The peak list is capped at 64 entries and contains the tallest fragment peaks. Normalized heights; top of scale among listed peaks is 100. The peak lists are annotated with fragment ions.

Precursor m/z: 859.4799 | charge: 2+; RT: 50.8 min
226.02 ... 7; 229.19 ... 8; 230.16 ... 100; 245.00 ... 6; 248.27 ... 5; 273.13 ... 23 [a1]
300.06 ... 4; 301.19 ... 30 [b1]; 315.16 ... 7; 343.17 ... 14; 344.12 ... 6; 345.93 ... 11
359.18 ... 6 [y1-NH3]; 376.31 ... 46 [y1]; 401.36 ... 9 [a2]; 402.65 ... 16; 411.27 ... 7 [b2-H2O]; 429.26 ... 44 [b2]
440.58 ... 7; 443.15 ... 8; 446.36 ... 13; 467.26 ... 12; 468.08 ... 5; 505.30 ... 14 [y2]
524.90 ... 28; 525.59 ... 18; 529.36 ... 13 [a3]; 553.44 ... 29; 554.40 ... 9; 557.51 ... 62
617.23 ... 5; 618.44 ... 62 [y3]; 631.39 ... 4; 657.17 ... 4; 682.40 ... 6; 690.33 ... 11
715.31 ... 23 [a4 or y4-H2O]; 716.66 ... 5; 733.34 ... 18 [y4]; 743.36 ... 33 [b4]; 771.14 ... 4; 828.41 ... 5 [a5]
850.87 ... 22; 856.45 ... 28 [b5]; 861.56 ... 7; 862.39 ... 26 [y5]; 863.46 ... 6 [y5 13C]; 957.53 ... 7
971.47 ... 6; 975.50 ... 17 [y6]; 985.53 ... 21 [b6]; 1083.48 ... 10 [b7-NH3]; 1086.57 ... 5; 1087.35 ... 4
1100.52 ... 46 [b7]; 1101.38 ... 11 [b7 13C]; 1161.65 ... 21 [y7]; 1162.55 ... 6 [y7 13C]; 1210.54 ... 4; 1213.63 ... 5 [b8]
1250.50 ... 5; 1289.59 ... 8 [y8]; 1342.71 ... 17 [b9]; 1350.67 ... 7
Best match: (+229.16)-AQQWLEDLEK(+229.16)
How sure: high
Modifications: a TMT 6/10/11-plex tag on the N-terminus and a TMT 6/10/11-plex tag on K10 | Calculated mass: 1716.9452 Da | Matched intensity: 54% | Bonds covered: 9 of 9 | Protein: Ras-related protein Rab-17 (Rab17, P35292) | Position in protein: 109-118 | Observed mass: 1716.945 Da | Residues whose order the peaks leave open: none

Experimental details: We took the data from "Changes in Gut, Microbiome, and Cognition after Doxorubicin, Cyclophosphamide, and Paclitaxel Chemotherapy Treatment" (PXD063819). The sample was prepared from Mus musculus. Protease for the digest: trypsin. For these measurements the instrument was Orbitrap Eclipse. Fragments were measured at unit resolution, so match them within 0.5 m/z.